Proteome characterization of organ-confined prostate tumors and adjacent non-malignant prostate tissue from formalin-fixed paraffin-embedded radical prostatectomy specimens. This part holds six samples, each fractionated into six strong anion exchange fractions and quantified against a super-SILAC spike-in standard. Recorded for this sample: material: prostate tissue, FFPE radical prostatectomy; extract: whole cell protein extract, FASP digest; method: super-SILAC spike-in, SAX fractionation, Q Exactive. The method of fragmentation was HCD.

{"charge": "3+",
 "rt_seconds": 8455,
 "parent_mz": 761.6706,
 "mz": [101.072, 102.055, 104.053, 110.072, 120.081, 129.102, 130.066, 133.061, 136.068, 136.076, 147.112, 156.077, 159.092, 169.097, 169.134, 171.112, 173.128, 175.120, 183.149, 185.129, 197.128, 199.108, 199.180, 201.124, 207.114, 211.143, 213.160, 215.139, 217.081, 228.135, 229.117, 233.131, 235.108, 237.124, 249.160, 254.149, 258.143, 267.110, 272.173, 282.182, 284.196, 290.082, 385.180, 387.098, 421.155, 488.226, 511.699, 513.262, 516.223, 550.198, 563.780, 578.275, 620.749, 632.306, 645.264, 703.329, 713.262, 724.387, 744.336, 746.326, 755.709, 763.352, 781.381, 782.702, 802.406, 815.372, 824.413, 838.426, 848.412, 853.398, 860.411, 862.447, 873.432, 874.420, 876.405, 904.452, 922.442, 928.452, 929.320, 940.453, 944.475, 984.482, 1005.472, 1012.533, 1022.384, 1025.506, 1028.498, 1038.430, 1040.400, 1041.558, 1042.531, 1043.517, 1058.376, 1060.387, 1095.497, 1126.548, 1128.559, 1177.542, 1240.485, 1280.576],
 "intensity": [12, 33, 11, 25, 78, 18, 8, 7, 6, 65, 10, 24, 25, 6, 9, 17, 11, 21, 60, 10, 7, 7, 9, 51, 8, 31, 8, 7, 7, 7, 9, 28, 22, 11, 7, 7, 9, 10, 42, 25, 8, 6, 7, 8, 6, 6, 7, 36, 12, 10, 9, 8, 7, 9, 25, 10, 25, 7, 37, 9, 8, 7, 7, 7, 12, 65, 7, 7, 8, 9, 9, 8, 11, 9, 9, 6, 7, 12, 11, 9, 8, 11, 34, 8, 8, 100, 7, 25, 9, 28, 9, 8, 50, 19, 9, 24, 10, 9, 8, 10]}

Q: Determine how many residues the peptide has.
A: Residues: 19.

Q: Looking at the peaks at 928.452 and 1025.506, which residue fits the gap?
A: It works out to 97.054, which fits proline (P) (residue mass 97.053).

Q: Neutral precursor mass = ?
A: 2281.990 Da, obtained as 3 × (m/z − 1.00728).

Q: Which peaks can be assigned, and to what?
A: y1 = 156.077, y3 = 385.180, y4 = 516.223, y5 = 645.264, y6 = 744.336, y7 = 815.372, y8 = 928.452, y9 = 1025.506, y9^2 = 513.262, y10 = 1126.548, y10^2 = 563.780, b3 = 421.155, b4 = 550.198, b5 = 713.262, b8 = 1058.376, y2-NH3 = 267.110, b2-CH4SO = 197.128, b10-H2O = 1240.485, a2 = 233.131, PIA internal = 282.182, IAV internal = 284.196, imm(Q) = 101.072, imm(E) = 102.055, imm(M) = 104.053, imm(H) = 110.072, imm(Y) = 136.076

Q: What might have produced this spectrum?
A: M[+15.9949]IC[+57.0215]EYSEEVTPIAVEMTQH, firm

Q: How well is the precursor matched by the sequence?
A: Calc. m/z 761.6708, error -0.2 ppm.

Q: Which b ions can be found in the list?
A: b3, b4, b5 and b8.

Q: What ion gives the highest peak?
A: The peak at m/z 1025.506 comes from y9, that is, the last 9 residues (PIAVEMTQH), charge 1+.